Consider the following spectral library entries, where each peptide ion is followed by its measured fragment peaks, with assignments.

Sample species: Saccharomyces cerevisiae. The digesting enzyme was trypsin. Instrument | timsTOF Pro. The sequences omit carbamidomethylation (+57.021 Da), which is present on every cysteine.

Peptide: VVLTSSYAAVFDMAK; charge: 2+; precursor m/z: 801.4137
• 199.143/250 b2
• 215.135/454
• 312.226/399 b3
• 338.132/337 int(SSY)
• 354.143/285
• 372.240/529
• 399.189/240
• 413.284/931
• 432.226/503
• 438.237/240
• 456.242/191
• 464.217/665 y4
• 464.286/217
• 482.292/260 b5-H2O
• 489.241/185
• 497.209/324
• 557.304/246
• 569.321/357 b6-H2O
• 576.317/477
• 611.292/195 y5
• 612.289/208
• 615.340/412
• 618.833/292
• 619.797/230
• 628.798/392
• 636.669/266
• 637.799/354
• 639.330/217
• 646.305/224
• 656.253/188
• 658.756/201
• 664.371/195
• 670.388/376
• 671.313/260
• 674.374/253
• 677.331/311
• 684.324/331
• 684.833/337
• 694.342/227
• 700.333/188
• 700.864/191
• 701.870/289
• 702.344/234 y13^2
• 710.347/454 y6
• 723.374/428
• 727.869/234
• 759.429/315
• 777.413/195
• 781.390/957 y7
• 792.870/250
• 829.431/243
• 845.418/204
• 852.426/574 y8
• 854.434/217
• 857.475/240
• 880.095/308
• 892.481/188 b9
• 915.460/198
• 1047.011/250
• 1154.543/256
• 1220.116/214
• 1290.596/195 y12
• 1584.817/636
• 1601.813/999 p
Match confidence: 99%

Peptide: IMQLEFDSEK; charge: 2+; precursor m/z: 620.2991
• 201.124/125
• 217.136/296 a2
• 223.109/196
• 261.160/85
• 272.139/173
• 332.123/73
• 347.137/74
• 363.191/110 y3
• 364.189/132
• 366.166/89
• 373.177/94
• 373.191/298 b3
• 375.246/120
• 384.704/104
• 406.239/136
• 431.198/78
• 435.737/74
• 443.186/73
• 446.238/73
• 460.204/124 y4-H2O
• 473.229/89
• 473.246/92
• 478.213/233 y4
• 480.716/119
• 486.270/135 b4
• 489.232/517 y8-H2O^2
• 491.574/76
• 498.766/90
• 502.232/90 int(MQLE)
• 507.253/103
• 524.807/81
• 533.797/129
• 538.735/90
• 539.749/84
• 549.281/142
• 555.747/79
• 562.210/77
• 563.257/82
• 564.259/224
• 580.200/126
• 610.252/74
• 612.266/74
• 615.270/134
• 616.379/94
• 625.281/543 y5
• 627.243/74
• 646.281/91
• 660.356/120
• 739.353/75
• 744.364/91 b6-H2O
• 754.323/629 y6
• 811.429/75
• 816.330/104
• 850.416/95
• 858.402/73
• 867.376/87
• 867.405/948 y7
• 883.463/78
• 939.462/77
• 978.451/418 y8-NH3
• 995.459/999 y8
• 996.490/90
• 1102.591/76
• 1126.516/74 y9
Match confidence: 99%